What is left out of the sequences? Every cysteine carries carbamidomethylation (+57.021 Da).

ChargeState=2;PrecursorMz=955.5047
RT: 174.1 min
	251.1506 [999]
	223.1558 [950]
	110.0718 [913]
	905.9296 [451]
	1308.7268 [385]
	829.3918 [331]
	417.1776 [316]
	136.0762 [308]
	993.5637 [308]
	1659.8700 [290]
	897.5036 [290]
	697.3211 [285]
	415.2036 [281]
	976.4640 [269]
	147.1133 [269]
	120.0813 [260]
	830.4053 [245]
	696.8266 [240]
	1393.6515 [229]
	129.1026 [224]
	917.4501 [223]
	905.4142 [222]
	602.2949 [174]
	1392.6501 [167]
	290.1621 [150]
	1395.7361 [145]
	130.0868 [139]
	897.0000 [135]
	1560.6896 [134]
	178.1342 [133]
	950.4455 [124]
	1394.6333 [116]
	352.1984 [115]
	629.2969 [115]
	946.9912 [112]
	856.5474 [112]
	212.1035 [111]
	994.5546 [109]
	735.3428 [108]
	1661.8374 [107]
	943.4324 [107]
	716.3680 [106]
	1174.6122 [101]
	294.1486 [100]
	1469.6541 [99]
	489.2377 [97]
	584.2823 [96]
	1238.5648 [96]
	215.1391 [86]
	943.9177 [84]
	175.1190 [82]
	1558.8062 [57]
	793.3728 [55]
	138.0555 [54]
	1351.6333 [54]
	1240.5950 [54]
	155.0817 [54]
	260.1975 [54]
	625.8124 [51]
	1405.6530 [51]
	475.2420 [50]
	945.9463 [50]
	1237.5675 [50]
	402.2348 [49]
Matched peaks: 251.15 b2, 223.16 a2, 110.07 Imm-H, 1308.73 y12, 136.08 Imm-Y, 993.56 y9, 1659.87 y15, 147.11 y1, 120.08 Imm-F, 129.10 y1-H2O, 917.45 b8, 602.29 b5, 130.09 y1-NH3, 352.20 b3, 946.99 p-NH3++, 584.28 b5-H2O, 215.14 int. IT, 1558.81 y14, 155.08 int. PG, 260.20 y2
Candidate: HITYSPAFPGTYTITIK (90%)
Elemental formula: C91H136N20O25 | Calculated monoisotopic mass: 1908.9985 Da | Share of listed intensity explained: 49% | Backbone bonds with an ion: 6 of 16

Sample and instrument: The sample was prepared from Homo sapiens. Sample conditions: material: cells; extract: HLA class I bound peptides (immunoprecipitation); fraction: SCX fraction 3. MS/MS fragmentation: HCD.